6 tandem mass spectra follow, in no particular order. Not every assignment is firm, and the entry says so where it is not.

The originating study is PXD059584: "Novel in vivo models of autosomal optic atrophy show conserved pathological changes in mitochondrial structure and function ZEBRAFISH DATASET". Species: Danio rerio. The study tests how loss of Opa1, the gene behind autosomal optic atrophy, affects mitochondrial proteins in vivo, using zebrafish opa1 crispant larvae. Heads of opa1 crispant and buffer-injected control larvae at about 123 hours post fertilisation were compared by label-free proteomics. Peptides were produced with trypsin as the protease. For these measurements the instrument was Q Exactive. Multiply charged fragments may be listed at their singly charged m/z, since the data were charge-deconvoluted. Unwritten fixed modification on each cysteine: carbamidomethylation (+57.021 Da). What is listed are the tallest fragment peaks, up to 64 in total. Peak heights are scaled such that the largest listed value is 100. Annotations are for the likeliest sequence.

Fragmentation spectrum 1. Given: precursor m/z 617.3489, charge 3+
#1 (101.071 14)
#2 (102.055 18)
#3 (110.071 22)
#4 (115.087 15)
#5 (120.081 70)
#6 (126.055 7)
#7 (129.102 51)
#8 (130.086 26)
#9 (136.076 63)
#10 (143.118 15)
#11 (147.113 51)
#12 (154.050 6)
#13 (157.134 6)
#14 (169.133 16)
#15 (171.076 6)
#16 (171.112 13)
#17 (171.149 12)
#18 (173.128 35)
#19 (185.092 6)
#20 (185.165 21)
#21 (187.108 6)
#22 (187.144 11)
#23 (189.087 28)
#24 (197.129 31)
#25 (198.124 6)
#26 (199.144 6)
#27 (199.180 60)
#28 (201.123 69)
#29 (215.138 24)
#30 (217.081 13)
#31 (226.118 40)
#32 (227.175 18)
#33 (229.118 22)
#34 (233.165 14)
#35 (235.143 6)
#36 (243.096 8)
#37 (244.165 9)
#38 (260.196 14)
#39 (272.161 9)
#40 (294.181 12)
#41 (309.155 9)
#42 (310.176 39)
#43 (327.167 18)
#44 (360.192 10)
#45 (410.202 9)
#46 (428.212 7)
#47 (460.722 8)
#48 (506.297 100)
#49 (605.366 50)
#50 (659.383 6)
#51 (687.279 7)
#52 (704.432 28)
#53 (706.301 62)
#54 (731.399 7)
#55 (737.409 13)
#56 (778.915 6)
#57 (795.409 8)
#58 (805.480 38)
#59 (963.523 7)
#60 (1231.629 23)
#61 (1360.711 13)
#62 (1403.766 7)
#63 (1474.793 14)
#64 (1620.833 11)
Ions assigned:
| m/z | ion |
|---|---|
| 147.113 | y1 |
| 310.176 | y2 |
| 506.297 | y4 |
| 605.366 | y5 |
| 704.432 | y6 |
| 805.480 | y7 |
| 227.175 | b2 |
| 129.102 | y1-H2O |
| 130.086 | y1-NH3 |
| 199.180 | a2 |
| 309.155 | int. PQT-H2O |
| 327.167 | int. PQT |
| 360.192 | int. PVY |
| 428.212 | int. PQTT |
| 706.301 | int. PQTTYD |
| 101.071 | immonium Q |
| 136.076 | immonium Y |
Assignment: LIPQTTYDITVVPVYK (prob. 90%)
PTMs: none
Error: +0.6 ppm
Bonds covered: 7 of 15
Order not shown by the fragments: P3-I9, P13-V14

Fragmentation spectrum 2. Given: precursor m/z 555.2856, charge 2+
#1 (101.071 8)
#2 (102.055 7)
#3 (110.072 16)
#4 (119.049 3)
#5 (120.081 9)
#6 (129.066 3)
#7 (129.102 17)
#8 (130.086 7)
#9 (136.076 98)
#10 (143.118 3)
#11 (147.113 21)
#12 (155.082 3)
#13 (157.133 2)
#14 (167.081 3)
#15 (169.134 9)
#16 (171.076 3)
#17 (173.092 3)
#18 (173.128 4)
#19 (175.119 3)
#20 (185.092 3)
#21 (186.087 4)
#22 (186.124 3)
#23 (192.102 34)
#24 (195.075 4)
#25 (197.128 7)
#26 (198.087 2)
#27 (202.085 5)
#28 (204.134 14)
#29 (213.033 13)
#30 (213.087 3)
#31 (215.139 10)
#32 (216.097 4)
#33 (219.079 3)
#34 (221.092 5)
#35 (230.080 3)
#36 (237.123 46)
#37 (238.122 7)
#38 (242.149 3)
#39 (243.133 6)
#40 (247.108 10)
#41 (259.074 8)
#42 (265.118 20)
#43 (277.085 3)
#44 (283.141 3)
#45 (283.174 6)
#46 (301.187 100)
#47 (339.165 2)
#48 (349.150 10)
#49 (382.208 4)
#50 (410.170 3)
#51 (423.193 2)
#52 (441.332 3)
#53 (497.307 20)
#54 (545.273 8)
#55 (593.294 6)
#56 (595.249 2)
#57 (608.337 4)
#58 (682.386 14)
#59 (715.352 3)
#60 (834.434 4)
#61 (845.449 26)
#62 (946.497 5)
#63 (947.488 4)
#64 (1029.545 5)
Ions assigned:
| m/z | ion |
|---|---|
| 147.113 | y1 |
| 204.134 | y2 |
| 301.187 | y3 |
| 497.307 | y5 |
| 682.386 | y7 |
| 845.449 | y8 |
| 946.497 | y9 |
| 265.118 | b2 |
| 129.102 | y1-H2O |
| 130.086 | y1-NH3 |
| 186.124 | y2-H2O |
| 283.174 | y3-H2O |
| 608.337 | y6-NH3 |
| 247.108 | b2-H2O |
| 410.170 | b3-H2O |
| 595.249 | b5-H2O |
| 237.123 | a2 |
| 155.082 | int. PG |
| 169.134 | int. PV-CO |
| 186.087 | int. GQ |
| 197.128 | int. PV |
| 221.092 | int. YG |
| 283.141 | int. GQP |
| 349.150 | int. YGQ |
| 382.208 | int. GQPV |
| 101.071 | immonium Q |
| 136.076 | immonium Y |
Assignment: YTYGQPVPGK (prob. 99%)
PTMs: none
Error: +1.2 ppm
Bonds covered: 7 of 9
Order not shown by the fragments: G4-Q5, P6-V7

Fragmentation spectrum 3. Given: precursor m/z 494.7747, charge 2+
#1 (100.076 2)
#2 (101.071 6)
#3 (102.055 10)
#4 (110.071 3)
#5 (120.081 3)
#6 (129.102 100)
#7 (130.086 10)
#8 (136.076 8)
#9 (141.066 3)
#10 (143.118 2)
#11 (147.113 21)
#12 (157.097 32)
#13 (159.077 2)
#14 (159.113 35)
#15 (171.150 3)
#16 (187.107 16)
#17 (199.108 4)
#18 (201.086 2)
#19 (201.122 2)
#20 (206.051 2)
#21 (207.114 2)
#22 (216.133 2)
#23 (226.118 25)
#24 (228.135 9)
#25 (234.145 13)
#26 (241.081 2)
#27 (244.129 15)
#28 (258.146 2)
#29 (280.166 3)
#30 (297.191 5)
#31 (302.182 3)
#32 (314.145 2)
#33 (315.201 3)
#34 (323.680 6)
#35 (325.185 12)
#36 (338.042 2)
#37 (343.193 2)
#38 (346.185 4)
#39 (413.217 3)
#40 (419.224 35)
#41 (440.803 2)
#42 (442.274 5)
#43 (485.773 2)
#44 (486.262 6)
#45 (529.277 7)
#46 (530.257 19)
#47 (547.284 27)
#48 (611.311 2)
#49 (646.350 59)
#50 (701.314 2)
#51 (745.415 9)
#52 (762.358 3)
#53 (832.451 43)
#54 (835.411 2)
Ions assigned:
| m/z | ion |
|---|---|
| 147.113 | y1 |
| 234.145 | y2 |
| 419.224 | y4 |
| 547.284 | y5 |
| 646.350 | y6 |
| 323.680 | y6++ |
| 745.415 | y7 |
| 832.451 | y8 |
| 157.097 | b2 |
| 244.129 | b3 |
| 130.086 | y1-NH3 |
| 529.277 | y5-H2O |
| 530.257 | y5-NH3 |
| 226.118 | b3-H2O |
| 325.185 | b4-H2O |
| 129.102 | a2 |
| 216.133 | a3 |
| 485.773 | parent-H2O++ |
| 486.262 | parent-NH3++ |
| 159.113 | int. VS-CO |
| 187.107 | int. VS |
| 228.135 | int. VQ |
| 314.145 | int. QGQ |
| 413.217 | int. VQGQ |
| 101.071 | immonium Q |
Assignment: GVSVVQGQSK (prob. 99%)
PTMs: none
Error: -0.1 ppm
Bonds covered: 7 of 9
Order not shown by the fragments: G1-V2, G7-Q8

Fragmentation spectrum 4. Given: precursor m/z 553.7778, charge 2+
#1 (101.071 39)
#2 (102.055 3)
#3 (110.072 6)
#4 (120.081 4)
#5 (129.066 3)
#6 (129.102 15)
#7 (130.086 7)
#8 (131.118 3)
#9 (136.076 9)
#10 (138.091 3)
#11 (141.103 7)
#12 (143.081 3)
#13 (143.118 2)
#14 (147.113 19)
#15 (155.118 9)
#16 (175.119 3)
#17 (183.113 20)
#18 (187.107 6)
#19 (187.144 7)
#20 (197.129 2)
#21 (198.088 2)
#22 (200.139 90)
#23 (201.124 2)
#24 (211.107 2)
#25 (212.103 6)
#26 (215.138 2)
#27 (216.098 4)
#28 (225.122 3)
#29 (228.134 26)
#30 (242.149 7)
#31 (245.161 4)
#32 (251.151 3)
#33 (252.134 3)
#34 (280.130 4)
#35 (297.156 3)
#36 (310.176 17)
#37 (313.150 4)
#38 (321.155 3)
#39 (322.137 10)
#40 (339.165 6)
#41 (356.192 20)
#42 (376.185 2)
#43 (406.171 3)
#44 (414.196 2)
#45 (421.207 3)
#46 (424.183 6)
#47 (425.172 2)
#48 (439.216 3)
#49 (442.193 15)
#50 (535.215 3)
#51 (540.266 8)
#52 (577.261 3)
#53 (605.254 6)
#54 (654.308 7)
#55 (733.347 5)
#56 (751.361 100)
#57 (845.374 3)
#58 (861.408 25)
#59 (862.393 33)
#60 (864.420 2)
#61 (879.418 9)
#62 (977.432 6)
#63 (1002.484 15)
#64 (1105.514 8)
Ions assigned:
| m/z | ion |
|---|---|
| 147.113 | y1 |
| 310.176 | y2 |
| 439.216 | y3 |
| 540.266 | y4 |
| 654.308 | y5 |
| 751.361 | y6 |
| 376.185 | y6++ |
| 879.418 | y7 |
| 228.134 | b2 |
| 356.192 | b3 |
| 129.102 | y1-H2O |
| 130.086 | y1-NH3 |
| 421.207 | y3-H2O |
| 733.347 | y6-H2O |
| 861.408 | y7-H2O |
| 862.393 | y7-NH3 |
| 211.107 | b2-NH3 |
| 339.165 | b3-NH3 |
| 200.139 | a2 |
| 198.088 | int. NT-H2O |
| 212.103 | int. PN |
| 216.098 | int. NT |
| 242.149 | int. LQ |
| 313.150 | int. PNT |
| 442.193 | int. PNTE |
| 605.254 | int. PNTEY |
| 101.071 | immonium Q |
| 102.055 | immonium E |
| 136.076 | immonium Y |
Assignment: NLQPNTEYK (prob. 99%)
PTMs: none
Error: +0.6 ppm
Bonds covered: 7 of 8
Order not shown by the fragments: N1-L2

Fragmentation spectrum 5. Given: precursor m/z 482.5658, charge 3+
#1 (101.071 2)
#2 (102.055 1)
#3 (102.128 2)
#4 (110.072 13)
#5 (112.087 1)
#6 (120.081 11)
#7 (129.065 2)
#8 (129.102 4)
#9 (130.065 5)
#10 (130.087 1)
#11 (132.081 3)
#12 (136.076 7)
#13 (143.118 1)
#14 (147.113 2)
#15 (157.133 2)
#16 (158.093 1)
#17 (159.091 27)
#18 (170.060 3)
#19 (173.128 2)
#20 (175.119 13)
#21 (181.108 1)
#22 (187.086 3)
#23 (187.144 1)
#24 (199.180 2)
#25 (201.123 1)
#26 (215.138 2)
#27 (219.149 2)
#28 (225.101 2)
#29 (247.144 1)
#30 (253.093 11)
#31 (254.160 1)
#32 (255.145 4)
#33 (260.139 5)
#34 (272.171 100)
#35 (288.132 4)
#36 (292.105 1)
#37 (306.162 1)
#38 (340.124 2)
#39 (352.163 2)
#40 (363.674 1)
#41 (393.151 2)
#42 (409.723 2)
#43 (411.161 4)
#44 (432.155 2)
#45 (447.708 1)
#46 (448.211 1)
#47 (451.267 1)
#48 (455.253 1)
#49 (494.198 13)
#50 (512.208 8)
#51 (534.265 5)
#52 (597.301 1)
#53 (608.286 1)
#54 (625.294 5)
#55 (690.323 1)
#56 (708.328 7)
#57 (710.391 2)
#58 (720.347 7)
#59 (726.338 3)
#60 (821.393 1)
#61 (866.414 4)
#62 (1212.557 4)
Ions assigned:
| m/z | ion |
|---|---|
| 175.119 | y1 |
| 272.171 | y2 |
| 534.265 | y4 |
| 720.347 | y5 |
| 821.393 | y6 |
| 597.301 | y10++ |
| 253.093 | b2 |
| 340.124 | b3 |
| 411.161 | b4 |
| 512.208 | b5 |
| 625.294 | b6 |
| 726.338 | b7 |
| 363.674 | b7++ |
| 158.093 | y1-NH3 |
| 254.160 | y2-H2O |
| 255.145 | y2-NH3 |
| 352.163 | y5-NH3++ |
| 393.151 | b4-H2O |
| 494.198 | b5-H2O |
| 708.328 | b7-H2O |
| 447.708 | b8-H2O++ |
| 225.101 | a2 |
| 187.144 | int. TL-CO |
| 215.138 | int. TL |
| 260.139 | int. TW-CO |
| 288.132 | int. TW |
| 110.072 | immonium H |
| 112.087 | immonium R-NH3 |
| 120.081 | immonium F |
| 159.091 | immonium W |
| 448.211 | b8-H2O++ isotope |
Assignment: HDSATLTWFDPR (prob. 99%)
PTMs: none
Error: +1.4 ppm
Bonds covered: 9 of 11
Order not shown by the fragments: H1-D2, F9-D10

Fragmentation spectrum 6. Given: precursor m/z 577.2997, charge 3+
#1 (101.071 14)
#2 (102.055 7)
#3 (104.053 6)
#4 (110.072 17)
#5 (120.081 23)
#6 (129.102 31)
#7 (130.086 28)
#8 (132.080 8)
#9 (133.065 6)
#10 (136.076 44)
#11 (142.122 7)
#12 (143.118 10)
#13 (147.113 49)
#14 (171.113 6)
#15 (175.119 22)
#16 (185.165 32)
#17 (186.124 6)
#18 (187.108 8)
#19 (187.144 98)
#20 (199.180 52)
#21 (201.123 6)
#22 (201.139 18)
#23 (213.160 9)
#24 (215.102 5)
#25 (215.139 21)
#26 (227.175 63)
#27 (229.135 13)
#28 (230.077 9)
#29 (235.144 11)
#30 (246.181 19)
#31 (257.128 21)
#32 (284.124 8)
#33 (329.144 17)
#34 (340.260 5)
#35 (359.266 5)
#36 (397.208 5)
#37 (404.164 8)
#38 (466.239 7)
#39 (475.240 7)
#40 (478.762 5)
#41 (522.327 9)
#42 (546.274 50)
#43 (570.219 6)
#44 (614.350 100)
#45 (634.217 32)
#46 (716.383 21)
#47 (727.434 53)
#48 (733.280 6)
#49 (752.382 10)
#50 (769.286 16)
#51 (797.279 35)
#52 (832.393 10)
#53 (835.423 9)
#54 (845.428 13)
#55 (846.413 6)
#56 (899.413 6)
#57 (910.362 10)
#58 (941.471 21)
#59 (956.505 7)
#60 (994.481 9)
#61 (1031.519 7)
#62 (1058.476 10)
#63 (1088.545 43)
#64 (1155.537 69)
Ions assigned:
| m/z | ion |
|---|---|
| 175.119 | y1 |
| 475.240 | y3 |
| 546.274 | y4 |
| 716.383 | y6 |
| 845.428 | y7 |
| 1031.519 | y9 |
| 1088.545 | y10 |
| 215.139 | b2 |
| 187.144 | a2 |
| 329.144 | int. VDN |
| 102.055 | immonium E |
| 110.072 | immonium H |
| 136.076 | immonium Y |
Assignment: TIVDNVGSVEGLAYHR (prob. 80%); TVVENVGSVEGLAYHR (prob. 20%)
Another sequence also explains some of the peaks.